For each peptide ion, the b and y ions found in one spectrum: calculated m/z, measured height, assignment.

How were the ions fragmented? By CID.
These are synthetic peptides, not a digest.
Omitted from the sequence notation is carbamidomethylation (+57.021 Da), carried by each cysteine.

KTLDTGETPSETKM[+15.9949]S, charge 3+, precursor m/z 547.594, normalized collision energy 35
```
253.085,4 [y2+]
343.234,1 [b3+]
373.190,2 [b7++]
381.180,5 [y3+]
398.181,100 [y7++]
423.714,32 [b8++]
448.705,13 [y8++]
458.261,4 [b4+]
472.240,4 [b9++]
482.228,11 [y4+]
513.226,6 [y9++]
515.756,6 [b10++]
559.309,2 [b5+]
580.278,6 [b11++]
592.261,1 [y11++]
611.271,7 [y5+]
616.330,2 [b6+]
630.801,7 [b12++]
694.849,21 [b13++]
698.303,12 [y6+]
745.373,19 [b7+]
756.840,1 [y14++]
768.367,12 [b14++]
795.355,25 [y7+]
846.420,65 [b8+]
896.403,1 [y8+]
```

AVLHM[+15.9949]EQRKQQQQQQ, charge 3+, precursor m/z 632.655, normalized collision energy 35
```
275.135,2 [y2+]
284.197,2 [b3+]
421.256,5 [b4+]
491.250,3 [b8++]
531.252,2 [y4+]
536.286,10 [y8++]
555.298,16 [b9++]
568.291,5 [b5+]
600.316,16 [y9++]
619.327,3 [b10++]
664.837,6 [y10++]
683.356,12 [b11++]
697.334,10 [b6+]
738.355,31 [y11++]
747.386,20 [b12++]
787.369,1 [y6+]
806.884,45 [y12++]
811.415,43 [b13++]
825.392,2 [b7+]
863.426,51 [y13++]
875.444,100 [b14++]
```

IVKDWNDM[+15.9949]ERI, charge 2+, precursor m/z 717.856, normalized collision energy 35
```
288.203,4 [y2+]
341.255,1 [b3+]
417.246,3 [y3+]
456.282,15 [b4+]
490.219,2 [y7++]
509.737,1 [b8++]
547.732,2 [y8++]
564.281,26 [y4+]
611.780,100 [y9++]
642.361,5 [b5+]
652.309,10 [b10++]
661.314,27 [y10++]
679.308,9 [y5+]
756.404,1 [b6+]
793.351,9 [y6+]
871.431,13 [b7+]
979.430,22 [y7+]
1094.457,38 [y8+]
1147.509,3 [b9+]
1222.552,9 [y9+]
```

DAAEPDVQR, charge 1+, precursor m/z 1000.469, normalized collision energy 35
```
402.246,33 [y3+]
614.326,50 [y5+]
698.299,2 [b7+]
743.368,1 [y6+]
814.405,3 [y7+]
826.358,1 [b8+]
885.442,100 [y8+]
```

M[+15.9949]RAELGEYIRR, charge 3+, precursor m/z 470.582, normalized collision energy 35
```
175.119,22 [y1+]
222.656,6 [y3++]
304.144,100 [b2+]
331.220,5 [y2+]
368.709,3 [y5++]
375.181,1 [b3+]
397.219,9 [y6++]
402.189,5 [b7++]
444.304,46 [y3+]
453.761,88 [y7++]
504.223,32 [b4+]
518.283,8 [y8++]
540.263,1 [b9++]
553.801,29 [y9++]
607.367,5 [y4+]
617.308,9 [b5+]
618.314,40 [b10++]
674.329,8 [b6+]
803.372,18 [b7+]
966.435,1 [b8+]
```

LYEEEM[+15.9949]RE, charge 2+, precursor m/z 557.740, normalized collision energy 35
```
277.155,28 [b2+]
304.162,6 [y2+]
406.197,10 [b3+]
419.666,1 [y6++]
451.197,10 [y3+]
484.213,12 [b7++]
501.198,21 [y7++]
535.240,16 [b4+]
580.240,17 [y4+]
664.282,4 [b5+]
709.282,32 [y5+]
811.318,2 [b6+]
838.325,100 [y6+]
967.419,4 [b7+]
1001.388,7 [y7+]
```

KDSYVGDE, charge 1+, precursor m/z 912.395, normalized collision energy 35
```
320.109,2 [y3+]
331.161,1 [b3+]
419.177,9 [y4+]
494.225,9 [b4+]
582.241,6 [y5+]
593.293,38 [b5+]
650.314,11 [b6+]
669.273,9 [y6+]
765.341,100 [b7+]
784.300,4 [y7+]
```

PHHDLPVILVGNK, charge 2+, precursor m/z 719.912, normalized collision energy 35
```
235.119,39 [b2+]
261.156,3 [y2+]
318.177,7 [y3+]
322.211,1 [y6++]
372.178,14 [b3+]
398.709,2 [b7++]
417.246,9 [y4+]
420.271,3 [y8++]
455.251,3 [b8++]
476.813,2 [y9++]
487.205,14 [b4+]
511.793,9 [b9++]
530.330,17 [y5+]
534.327,4 [y10++]
561.327,6 [b10++]
589.838,7 [b11++]
600.289,26 [b5+]
602.856,80 [y11++]
643.414,8 [y6+]
646.859,4 [b12++]
671.385,43 [y12++]
697.342,5 [b6+]
742.482,1 [y7+]
796.410,6 [b7+]
839.535,45 [y8+]
909.494,13 [b8+]
952.619,25 [y9+]
1022.578,12 [b9+]
1067.646,49 [y10+]
1121.647,17 [b10+]
1178.668,11 [b11+]
1204.705,100 [y11+]
1292.711,5 [b12+]
```

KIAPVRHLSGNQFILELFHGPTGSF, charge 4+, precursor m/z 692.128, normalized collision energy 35
```
253.118,2 [y2+]
310.140,5 [y3+]
434.586,2 [b12+++]
481.740,2 [y9++]
483.609,17 [b13+++]
521.304,22 [b14+++]
558.998,24 [b15+++]
565.262,10 [y6+]
602.012,41 [b16+++]
602.803,29 [y11++]
639.707,66 [b17+++]
651.375,27 [b12++]
659.346,2 [y12++]
702.321,7 [y7+]
724.910,27 [b13++]
734.416,32 [b19+++]
753.423,10 [b20+++]
781.452,37 [b14++]
785.774,7 [b21+++]
838.464,100 [b23+++]
849.389,22 [y8+]
879.803,7 [y24+++]
902.515,32 [b16++]
959.057,10 [b17++]
962.473,7 [y9+]
1091.516,5 [y10+]
1204.600,5 [y11+]
```

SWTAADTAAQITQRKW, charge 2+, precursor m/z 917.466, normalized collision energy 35
```
274.119,7 [b2+]
333.192,4 [y2+]
375.166,5 [b3+]
446.203,5 [b4+]
489.293,18 [y3+]
515.793,10 [y8++]
517.241,5 [b5+]
601.836,20 [y10++]
617.352,23 [y4+]
632.267,26 [b6+]
659.349,4 [y11++]
694.868,12 [y12++]
718.399,86 [y5+]
730.386,31 [y13++]
733.315,17 [b7+]
751.373,4 [b14++]
780.910,75 [y14++]
804.352,8 [b8+]
815.421,30 [b15++]
831.484,47 [y6+]
873.950,12 [y15++]
875.389,18 [b9+]
959.542,41 [y7+]
1003.448,19 [b10+]
1030.579,65 [y8+]
1101.616,41 [y9+]
1116.532,27 [b11+]
1202.664,100 [y10+]
1317.691,50 [y11+]
1388.728,28 [y12+]
1459.765,7 [y13+]
1501.739,18 [b14+]
1560.813,5 [y14+]
1629.834,3 [b15+]
```